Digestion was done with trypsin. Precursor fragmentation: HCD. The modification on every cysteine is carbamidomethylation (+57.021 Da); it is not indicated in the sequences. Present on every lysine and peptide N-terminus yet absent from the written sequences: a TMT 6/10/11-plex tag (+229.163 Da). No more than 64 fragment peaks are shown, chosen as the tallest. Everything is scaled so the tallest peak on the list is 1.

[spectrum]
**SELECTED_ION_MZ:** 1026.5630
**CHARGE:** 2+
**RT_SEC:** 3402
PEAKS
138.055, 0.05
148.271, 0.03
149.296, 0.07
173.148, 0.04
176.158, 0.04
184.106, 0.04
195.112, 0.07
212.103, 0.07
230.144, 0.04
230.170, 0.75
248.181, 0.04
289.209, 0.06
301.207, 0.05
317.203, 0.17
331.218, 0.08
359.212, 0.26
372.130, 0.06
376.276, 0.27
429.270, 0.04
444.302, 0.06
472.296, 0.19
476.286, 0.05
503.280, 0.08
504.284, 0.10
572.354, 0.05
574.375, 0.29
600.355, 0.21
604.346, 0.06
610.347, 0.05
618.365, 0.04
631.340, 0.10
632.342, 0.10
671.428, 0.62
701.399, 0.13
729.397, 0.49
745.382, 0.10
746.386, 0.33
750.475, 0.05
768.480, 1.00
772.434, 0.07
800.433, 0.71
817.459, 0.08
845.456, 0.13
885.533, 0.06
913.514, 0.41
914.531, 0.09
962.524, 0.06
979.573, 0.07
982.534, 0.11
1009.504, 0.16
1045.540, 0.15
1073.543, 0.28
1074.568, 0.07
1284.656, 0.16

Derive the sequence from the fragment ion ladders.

Precursor record: m/z 1026.5630 | charge 2+ | neutral mass 2051.111 Da.

Take water plus a proton (19.018) as the start and read the y series from the C-terminus:
y1 376.276: +357.258 = K(+229.16)
y3 574.375: +198.099 = a gap, perhaps P + T
y4 671.428: +97.053 = P
y5 768.480: +97.052 = P
y7 979.573: +211.093 = a gap, perhaps N + P
From: last y ion; to: whole peptide (MH+); difference: 1072.55 = a gap, left open

Beginning at a proton (1.007), read the b ions from the N-terminus:
b1 359.212: +358.205 = E with the terminal +229.16
b2 472.296: +113.084 = L/I
b3 600.355: +128.059 = Q
b4 729.397: +129.042 = E
b5 800.433: +71.036 = A
b6 913.514: +113.081 = L/I
b7 1073.543: +160.029 = C(+57.02)

From these steps alone: ELQEALC[211.093]PP[198.099]K. Leu and Ile weigh the same, so both are written L.

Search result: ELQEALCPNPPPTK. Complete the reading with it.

211.093 = PN (calculated 211.096)
198.099 = PT (calculated 198.100)
Total: 2051.113 Da calculated, 2051.111 Da from the precursor.

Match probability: 99%
Peak labels: 184.106 = int PN-28, 195.112 = int PP, 212.103 = int PN, 230.170 = whole tag, 331.218 = a1, 359.212 = b1, 372.130 = int CPN, 376.276 = y1, 444.302 = a2, 472.296 = b2, 572.354 = a3, 574.375 = y3, 600.355 = b3, 671.428 = y4, 701.399 = a4, 729.397 = b4, 750.475 = y5-18, 768.480 = y5, 772.434 = a5, 800.433 = b5, 913.514 = b6, 979.573 = y7, 1073.543 = b7